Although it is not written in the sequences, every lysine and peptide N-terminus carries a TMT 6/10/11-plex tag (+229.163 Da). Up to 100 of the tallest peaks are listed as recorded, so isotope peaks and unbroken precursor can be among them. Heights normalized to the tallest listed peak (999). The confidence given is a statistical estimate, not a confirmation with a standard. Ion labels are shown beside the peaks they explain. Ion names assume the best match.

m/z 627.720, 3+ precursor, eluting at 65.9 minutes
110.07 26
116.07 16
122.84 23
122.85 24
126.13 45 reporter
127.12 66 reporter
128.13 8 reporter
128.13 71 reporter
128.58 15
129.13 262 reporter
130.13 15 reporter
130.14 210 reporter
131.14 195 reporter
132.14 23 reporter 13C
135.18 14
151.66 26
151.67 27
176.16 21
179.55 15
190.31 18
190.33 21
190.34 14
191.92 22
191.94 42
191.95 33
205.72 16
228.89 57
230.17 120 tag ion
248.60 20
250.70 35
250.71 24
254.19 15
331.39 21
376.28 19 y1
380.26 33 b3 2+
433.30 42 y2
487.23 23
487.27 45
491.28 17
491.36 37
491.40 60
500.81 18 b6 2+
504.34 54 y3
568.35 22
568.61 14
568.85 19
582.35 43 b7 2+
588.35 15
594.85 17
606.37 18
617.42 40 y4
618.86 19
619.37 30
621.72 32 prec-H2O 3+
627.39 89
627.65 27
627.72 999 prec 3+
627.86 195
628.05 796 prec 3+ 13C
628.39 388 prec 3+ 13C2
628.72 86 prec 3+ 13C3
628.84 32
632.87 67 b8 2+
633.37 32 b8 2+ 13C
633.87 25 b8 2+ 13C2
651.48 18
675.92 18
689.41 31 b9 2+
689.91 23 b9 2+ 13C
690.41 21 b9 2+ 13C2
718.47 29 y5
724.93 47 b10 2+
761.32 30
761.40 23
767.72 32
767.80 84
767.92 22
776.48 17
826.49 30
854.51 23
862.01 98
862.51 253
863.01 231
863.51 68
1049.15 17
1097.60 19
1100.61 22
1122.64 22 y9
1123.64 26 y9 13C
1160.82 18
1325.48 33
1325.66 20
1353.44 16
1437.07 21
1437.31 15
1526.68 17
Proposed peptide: TAKPSGYTIAGK, confident, 99%
Molecular formula: C77[13C]12H148N17[15N]3O23
Calculated monoisotopic mass: 1880.1340 Da
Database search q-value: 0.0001
Precursor neutral mass: 1880.138 Da
Residues the ladder does not order: T1-K3, P4-G6

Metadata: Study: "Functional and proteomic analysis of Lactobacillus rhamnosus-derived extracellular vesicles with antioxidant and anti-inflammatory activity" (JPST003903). Material from Lacticaseibacillus rhamnosus was analysed. Conditions of this sample: strain: BS-Pro-8 (KCTC 15876BP); material: bacterial vesicles (extracellular vesicles and cell-derived vesicles, pooled); method: TMT 6-plex, nano-LC C18, Orbitrap Exploris 480; tmt channels: extracellular vesicles and cell-derived vesicles. The digesting enzyme was trypsin. Fragment ions were generated by HCD.